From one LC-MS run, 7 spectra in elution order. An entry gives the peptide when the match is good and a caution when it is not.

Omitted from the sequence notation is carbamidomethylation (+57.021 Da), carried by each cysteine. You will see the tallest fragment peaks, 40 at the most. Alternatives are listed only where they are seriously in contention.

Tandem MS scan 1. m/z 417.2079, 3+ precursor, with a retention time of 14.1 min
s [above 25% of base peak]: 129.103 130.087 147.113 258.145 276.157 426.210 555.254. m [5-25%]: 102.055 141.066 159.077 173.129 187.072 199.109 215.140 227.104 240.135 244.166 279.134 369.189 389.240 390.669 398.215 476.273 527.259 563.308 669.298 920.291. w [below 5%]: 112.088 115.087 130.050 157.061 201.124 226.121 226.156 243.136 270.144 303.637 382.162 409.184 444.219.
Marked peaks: 147.11 -> y1, 276.16 -> y2, 389.24 -> y3, 476.27 -> y4, 563.31 -> y5, 444.22 -> b4, 129.10 -> y1-H2O, 130.09 -> y1-NH3, 258.15 -> y2-H2O, 369.19 -> b3-H2O, 426.21 -> b4-H2O, 555.25 -> b5-H2O, 669.30 -> b6-H2O, 102.06 -> a1, 159.08 -> int(GE-CO), 173.13 -> int(SL-CO), 187.07 -> int(GE), 201.12 -> int(SL), 215.14 -> int(LE-CO), 243.14 -> int(LE), 112.09 -> immonium R-NH3
Top hit: ETRGENSSLEK 0.98
Share of listed intensity explained: 77%
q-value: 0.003

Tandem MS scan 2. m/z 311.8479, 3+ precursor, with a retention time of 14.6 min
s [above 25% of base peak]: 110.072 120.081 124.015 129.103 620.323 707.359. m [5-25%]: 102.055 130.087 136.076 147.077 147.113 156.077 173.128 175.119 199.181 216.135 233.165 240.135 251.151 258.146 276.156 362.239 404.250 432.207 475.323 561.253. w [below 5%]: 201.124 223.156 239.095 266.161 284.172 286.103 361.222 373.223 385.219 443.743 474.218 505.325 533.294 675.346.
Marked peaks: 147.11 -> y1, 276.16 -> y2, 404.25 -> y3, 533.29 -> y4, 620.32 -> y5, 707.36 -> y6, 129.10 -> y1-H2O, 130.09 -> y1-NH3, 258.15 -> y2-H2O, 199.18 -> a2, 432.21 -> int(SSEK), 474.22 -> int(SEKE), 102.06 -> immonium E
Top hit: LLSSEKEK 0.99
Share of listed intensity explained: 47%
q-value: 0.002

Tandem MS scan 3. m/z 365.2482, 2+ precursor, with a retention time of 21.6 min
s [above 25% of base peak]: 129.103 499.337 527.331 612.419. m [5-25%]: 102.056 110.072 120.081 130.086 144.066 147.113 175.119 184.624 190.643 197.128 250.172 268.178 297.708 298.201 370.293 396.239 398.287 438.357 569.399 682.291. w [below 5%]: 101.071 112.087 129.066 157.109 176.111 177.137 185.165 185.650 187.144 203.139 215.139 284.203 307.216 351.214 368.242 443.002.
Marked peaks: no assignments
Top hit: no peptide assigned

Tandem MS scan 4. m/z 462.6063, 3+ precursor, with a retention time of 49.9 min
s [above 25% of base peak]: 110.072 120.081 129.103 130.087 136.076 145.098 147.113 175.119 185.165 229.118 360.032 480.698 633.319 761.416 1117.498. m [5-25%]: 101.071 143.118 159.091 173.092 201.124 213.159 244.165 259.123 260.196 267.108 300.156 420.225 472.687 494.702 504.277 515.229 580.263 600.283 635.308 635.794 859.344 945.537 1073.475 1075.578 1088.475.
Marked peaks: 175.12 -> y1, 504.28 -> y4, 633.32 -> y5, 761.42 -> y6, 945.54 -> y8, 213.16 -> b2, 185.17 -> a2
Top hit: VIVEAIKELSER 0.95
Share of listed intensity explained: 20%
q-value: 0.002

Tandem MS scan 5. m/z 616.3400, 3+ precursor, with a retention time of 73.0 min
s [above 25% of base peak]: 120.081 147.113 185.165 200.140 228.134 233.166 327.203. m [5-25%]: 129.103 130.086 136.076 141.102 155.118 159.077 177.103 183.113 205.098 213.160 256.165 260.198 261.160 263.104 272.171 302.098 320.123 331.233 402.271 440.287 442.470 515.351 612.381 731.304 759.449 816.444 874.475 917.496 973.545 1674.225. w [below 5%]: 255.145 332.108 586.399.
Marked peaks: no assignments
Top hit: no reliable match

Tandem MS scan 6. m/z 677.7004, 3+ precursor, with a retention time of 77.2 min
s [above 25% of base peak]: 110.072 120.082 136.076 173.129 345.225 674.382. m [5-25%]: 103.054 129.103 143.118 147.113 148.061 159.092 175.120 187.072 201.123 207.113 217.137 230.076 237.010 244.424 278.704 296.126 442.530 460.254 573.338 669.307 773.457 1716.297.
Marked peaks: no assignments
Top hit: unknown

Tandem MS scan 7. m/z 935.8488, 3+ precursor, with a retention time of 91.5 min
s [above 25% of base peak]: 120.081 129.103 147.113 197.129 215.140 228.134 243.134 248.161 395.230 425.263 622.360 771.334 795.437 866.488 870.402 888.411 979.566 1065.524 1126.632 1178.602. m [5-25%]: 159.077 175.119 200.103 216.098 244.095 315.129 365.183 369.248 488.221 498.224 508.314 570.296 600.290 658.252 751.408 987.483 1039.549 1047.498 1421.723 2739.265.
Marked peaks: no assignments
Top hit: no reliable match
Some peaks fit a peptide that may have been co-isolated: ELGTDCLVVATGGLSGVLENAENLFTK (3+, m/z 936.48): 147.11 -> y1, 243.13 -> b2, 248.16 -> y2, 395.23 -> y3, 508.31 -> y4, 622.36 -> y5, 888.41 -> b8, 987.48 -> b9, 1065.52 -> y9, 1178.60 -> y10, 1421.72 -> y13

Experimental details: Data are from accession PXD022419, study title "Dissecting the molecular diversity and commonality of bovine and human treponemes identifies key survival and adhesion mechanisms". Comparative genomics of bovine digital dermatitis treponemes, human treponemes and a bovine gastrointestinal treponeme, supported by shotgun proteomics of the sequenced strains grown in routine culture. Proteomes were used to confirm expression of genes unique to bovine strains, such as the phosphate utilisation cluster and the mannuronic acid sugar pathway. Conditions of this sample: material: cell pellet. Digestion was done with trypsin. Tandem mass spectra were obtained on Q Exactive.